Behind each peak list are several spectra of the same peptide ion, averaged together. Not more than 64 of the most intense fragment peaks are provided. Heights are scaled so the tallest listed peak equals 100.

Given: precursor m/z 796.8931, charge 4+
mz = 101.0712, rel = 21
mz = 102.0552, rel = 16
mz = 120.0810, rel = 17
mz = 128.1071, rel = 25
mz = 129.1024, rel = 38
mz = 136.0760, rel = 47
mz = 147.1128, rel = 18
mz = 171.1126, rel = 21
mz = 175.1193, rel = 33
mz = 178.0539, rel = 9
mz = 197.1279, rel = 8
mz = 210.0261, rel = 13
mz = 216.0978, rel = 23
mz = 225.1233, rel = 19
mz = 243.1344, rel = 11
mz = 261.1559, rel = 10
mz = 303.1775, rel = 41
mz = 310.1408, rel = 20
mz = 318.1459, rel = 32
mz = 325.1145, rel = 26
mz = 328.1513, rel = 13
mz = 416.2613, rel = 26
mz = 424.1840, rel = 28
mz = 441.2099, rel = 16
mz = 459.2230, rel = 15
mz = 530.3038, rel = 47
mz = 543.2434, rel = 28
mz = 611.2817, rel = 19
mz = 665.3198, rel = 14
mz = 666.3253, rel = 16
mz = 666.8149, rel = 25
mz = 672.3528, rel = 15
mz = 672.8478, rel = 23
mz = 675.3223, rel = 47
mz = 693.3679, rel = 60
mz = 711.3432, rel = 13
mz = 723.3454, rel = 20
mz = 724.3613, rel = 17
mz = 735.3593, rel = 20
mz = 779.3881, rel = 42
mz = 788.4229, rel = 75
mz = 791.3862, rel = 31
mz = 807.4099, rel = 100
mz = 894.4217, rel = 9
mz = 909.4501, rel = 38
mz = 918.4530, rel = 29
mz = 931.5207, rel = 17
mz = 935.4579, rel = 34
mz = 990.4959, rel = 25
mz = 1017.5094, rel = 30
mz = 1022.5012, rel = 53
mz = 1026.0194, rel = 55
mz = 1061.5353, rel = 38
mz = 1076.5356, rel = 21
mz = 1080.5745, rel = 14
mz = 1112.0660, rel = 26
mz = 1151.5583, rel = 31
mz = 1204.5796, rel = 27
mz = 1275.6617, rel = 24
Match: QGSSVTSLSDTAATRIPYPTESQNYNLGAR
P(correct): 0.99
PTMs: none
Theoretical neutral mass: 3183.5432 Da
Explained intensity: 59%
Backbone bonds with an ion: 14 of 29
Stretches of unproven order: Q1-V5, T6-D10, T14-Y18, P19-T20, S22-Q23, G28-A29
Labelled peaks: 101.0712: a1, 102.0552: imm E, 136.0760: imm Y, 171.1126: int(LG), 175.1193: y1, 216.0978: int(SQ), 303.1775: y3, 310.1408: int(PTE-H2O), 328.1513: int(PTE), 416.2613: y4, 441.2099: b5-H2O, 459.2230: b5, 530.3038: y5, 543.2434: b6-NH3, 666.3253: y12-H2O(2+), 666.8149: y12-NH3(2+), 675.3223: y12(2+), 693.3679: y6, 723.3454: b15-NH3(2+), 807.4099: y7, 909.4501: y25(3+), 918.4530: b18(2+), 990.4959: y17(2+), 1017.5094: b20(2+), 1022.5012: y9, 1026.0194: y18(2+), 1061.5353: y19(2+), 1112.0660: y20(2+), 1204.5796: y22-NH3(2+)

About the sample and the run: Origin (species): Escherichia coli. The spectra were recorded with HCD fragmentation.